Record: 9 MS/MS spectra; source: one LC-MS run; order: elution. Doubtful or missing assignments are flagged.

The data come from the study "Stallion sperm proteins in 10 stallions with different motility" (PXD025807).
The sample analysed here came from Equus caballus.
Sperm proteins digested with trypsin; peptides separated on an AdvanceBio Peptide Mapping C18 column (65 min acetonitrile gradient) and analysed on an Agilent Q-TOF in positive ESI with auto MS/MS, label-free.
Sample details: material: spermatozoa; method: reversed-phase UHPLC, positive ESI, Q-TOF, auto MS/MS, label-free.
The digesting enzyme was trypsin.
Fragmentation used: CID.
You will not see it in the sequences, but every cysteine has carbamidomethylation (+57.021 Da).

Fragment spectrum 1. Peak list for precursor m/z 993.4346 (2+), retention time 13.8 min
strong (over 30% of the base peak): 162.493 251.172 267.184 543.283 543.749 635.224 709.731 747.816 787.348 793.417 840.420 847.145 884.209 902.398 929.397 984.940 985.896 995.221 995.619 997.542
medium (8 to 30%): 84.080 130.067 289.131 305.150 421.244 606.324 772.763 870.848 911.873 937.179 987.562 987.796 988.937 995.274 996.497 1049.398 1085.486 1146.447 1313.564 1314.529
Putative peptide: KREEEDDDEAYWSSVK
Est. probability: 0.99
Could also be: none
Modifications: none
Elemental formula: C84H124N22O34
Calculated monoisotopic mass: 1984.8650 Da
Source protein: 5'-nucleotidase, cytosolic IB (NT5C1B, F7AJ59)
Taxon: Equus caballus
Labelled peaks: 606.324 (y5), 840.420 (y7), 1314.529 (y11), 929.397 (y15 2+), 543.283 (b4), 787.348 (b6), 902.398 (b7), 1146.447 (b9), 870.848 (b14 2+), 911.873 (b15-NH3 2+), 984.940 (parent-NH3 2+), 84.080 (imm. K-NH3)

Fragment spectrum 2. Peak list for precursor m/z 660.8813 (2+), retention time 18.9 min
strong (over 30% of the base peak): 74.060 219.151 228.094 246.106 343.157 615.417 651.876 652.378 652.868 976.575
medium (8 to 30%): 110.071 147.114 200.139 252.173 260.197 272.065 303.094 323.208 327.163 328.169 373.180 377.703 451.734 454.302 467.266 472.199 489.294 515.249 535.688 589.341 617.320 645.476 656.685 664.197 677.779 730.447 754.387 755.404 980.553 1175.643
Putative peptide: GSTVFVDKLNIK
Est. probability: 0.99
Could also be: none
Modifications: none
Elemental formula: C60H101N15O18
Calculated monoisotopic mass: 1319.7449 Da
Source protein: Myeloid leukemia factor 1 (MLF1, F6YIH6)
Taxon: Equus caballus
Labelled peaks: 147.114 (y1), 260.197 (y2), 615.417 (y5), 730.447 (y6), 976.575 (y8), 246.106 (b3), 228.094 (b3-H2O), 327.163 (b4-H2O), 651.876 (parent-H2O 2+), 652.378 (parent-NH3 2+), 74.060 (imm. T)

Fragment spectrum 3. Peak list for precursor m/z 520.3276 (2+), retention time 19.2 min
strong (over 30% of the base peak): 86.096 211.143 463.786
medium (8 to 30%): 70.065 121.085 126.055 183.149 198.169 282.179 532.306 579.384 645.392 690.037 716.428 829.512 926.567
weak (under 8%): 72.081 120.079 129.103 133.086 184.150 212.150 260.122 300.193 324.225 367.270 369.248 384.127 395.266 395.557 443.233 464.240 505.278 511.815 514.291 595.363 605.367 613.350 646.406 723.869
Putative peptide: IPLAIAQVSK
Est. probability: 0.99
Could also be: none
Modifications: none
Elemental formula: C48H86N12O13
Calculated monoisotopic mass: 1038.6437 Da
Labelled peaks: 532.306 (y5), 645.392 (y6), 716.428 (y7), 829.512 (y8), 926.567 (y9), 463.786 (y9 2+), 211.143 (b2), 324.225 (b3), 395.266 (b4), 579.384 (b6), 129.103 (y1-H2O), 514.291 (y5-H2O), 183.149 (a2), 367.270 (a4), 511.815 (parent-NH3 2+), 282.179 (internal-PLA), 369.248 (internal-LAIA), 70.065 (imm. P), 72.081 (imm. V), 86.096 (imm. L/I), 184.150 (a2 M+1)

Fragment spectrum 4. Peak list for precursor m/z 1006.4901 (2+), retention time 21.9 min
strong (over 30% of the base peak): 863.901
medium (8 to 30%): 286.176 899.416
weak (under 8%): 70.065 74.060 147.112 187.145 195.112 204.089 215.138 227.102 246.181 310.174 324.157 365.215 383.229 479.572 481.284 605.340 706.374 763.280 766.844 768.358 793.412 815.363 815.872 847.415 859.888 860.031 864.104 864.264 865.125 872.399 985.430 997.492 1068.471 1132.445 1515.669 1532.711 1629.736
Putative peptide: TLAPPPEALDCPACCLVK
Est. probability: 0.90
Could also be: none
Modifications: only the fixed ones
Elemental formula: C86H142N22O27S3
Calculated monoisotopic mass: 2010.9577 Da
Labelled peaks: 147.112 (y1), 246.181 (y2), 847.415 (y7), 766.844 (y13 2+), 1629.736 (y14), 815.363 (y14 2+), 863.901 (y15 2+), 899.416 (y16 2+), 215.138 (b2), 286.176 (b3), 383.229 (b4), 706.374 (b7), 1515.669 (y13-NH3), 365.215 (b4-H2O), 74.060 (a1), 187.145 (a2), 195.112 (internal-PP), 227.102 (internal-PE), 324.157 (internal-PPE), 70.065 (imm. P), 815.872 (y14 2+ M+1)

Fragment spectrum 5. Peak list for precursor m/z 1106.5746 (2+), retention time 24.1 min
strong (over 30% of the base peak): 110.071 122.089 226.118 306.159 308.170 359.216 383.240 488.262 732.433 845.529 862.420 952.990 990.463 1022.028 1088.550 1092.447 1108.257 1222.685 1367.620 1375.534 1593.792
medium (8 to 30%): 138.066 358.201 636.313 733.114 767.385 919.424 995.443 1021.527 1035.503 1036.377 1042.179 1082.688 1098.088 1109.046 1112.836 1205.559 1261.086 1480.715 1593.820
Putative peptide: IGHPTLLLYVDAGPETMTQR
Est. probability: 0.90
Could also be: none
Modifications: none
Elemental formula: C98H158N26O30S
Calculated monoisotopic mass: 2211.1358 Da
Labelled peaks: 636.313 (y5), 862.420 (y7), 919.424 (y8), 990.463 (y9), 1367.620 (y12), 1480.715 (y13), 1593.792 (y14), 952.990 (y17 2+), 1021.527 (y18 2+), 308.170 (b3), 732.433 (b7), 845.529 (b8), 1222.685 (b11), 488.262 (b5-H2O), 226.118 (internal-AGP), 110.071 (imm. H), 1022.028 (y18 2+ M+1)

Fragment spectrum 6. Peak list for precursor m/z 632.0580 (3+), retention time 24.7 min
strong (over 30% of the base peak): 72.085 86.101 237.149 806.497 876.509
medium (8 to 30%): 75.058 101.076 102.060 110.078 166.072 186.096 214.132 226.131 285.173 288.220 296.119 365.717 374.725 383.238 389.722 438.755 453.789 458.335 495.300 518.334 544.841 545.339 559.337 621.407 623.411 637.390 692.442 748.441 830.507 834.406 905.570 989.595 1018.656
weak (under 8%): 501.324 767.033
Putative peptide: not identified

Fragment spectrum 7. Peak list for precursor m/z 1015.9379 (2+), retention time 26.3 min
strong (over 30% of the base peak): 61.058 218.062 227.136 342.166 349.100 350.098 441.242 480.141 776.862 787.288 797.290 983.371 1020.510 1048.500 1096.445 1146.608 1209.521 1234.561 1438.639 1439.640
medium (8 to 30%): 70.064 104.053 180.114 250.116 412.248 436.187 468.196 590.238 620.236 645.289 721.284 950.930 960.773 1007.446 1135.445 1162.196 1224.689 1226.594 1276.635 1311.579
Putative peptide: CGMMLQTLIWCSNCEK
Est. probability: 0.99
Could also be: none
Modifications: only the fixed ones
Elemental formula: C83H135N23O26S5
Calculated monoisotopic mass: 2029.8552 Da
Source protein: Izumo sperm-oocyte fusion 1 (IZUMO1, A0A3Q2KUM8)
Taxon: Equus caballus
Labelled peaks: 436.187 (y3), 797.290 (y6), 983.371 (y7), 1096.445 (y8), 1209.521 (y9), 1438.639 (y11), 218.062 (b2), 349.100 (b3), 480.141 (b4), 721.284 (b6), 1048.500 (b9), 1234.561 (b10), 620.236 (y5-NH3), 1020.510 (a9), 104.053 (imm. M), 1439.640 (y11 M+1)

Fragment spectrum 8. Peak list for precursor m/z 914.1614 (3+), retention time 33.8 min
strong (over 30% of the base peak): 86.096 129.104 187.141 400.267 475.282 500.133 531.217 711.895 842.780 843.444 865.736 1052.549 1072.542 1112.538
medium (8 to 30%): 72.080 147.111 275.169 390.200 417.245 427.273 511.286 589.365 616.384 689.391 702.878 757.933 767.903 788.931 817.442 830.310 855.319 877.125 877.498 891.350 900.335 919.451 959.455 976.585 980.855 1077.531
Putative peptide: ITESDVKGELFVKELFWMLSLQK
Est. probability: 0.90
Could also be: none
Modifications: none
Elemental formula: C128H202N28O36S
Calculated monoisotopic mass: 2739.4557 Da
Source protein: Izumo sperm-oocyte fusion 1 (IZUMO1, A0A3Q2KUM8)
Taxon: Equus caballus
Labelled peaks: 147.111 (y1), 275.169 (y2), 475.282 (y4), 1052.549 (y8), 711.895 (y11 2+), 959.455 (b9), 1072.542 (b10), 702.878 (y11-H2O 2+), 187.141 (a2), 390.200 (internal-ELF), 72.080 (imm. V), 86.096 (imm. L/I)

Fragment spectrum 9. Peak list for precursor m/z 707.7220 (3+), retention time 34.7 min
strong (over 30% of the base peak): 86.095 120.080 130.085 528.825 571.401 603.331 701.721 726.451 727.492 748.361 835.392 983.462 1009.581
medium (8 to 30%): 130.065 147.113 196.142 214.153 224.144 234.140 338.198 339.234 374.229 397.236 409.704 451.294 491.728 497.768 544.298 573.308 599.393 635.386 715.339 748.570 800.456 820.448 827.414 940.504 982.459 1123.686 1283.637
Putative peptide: QLLIKFPWLFSFGYFSK
Est. probability: 0.90
Could also be: none
Modifications: none
Elemental formula: C110H153N21O22
Calculated monoisotopic mass: 2120.1499 Da
Labelled peaks: 147.113 (y1), 234.140 (y2), 748.361 (y6), 835.392 (y7), 982.459 (y8), 491.728 (y8 2+), 827.414 (y13 2+), 940.504 (y15 2+), 130.085 (y1-NH3), 224.144 (b2-H2O), 338.198 (b3-NH3), 451.294 (b4-NH3), 726.451 (b6-NH3), 1009.581 (b8-NH3), 214.153 (a2), 701.721 (parent-H2O 3+), 86.095 (imm. L/I), 120.080 (imm. F)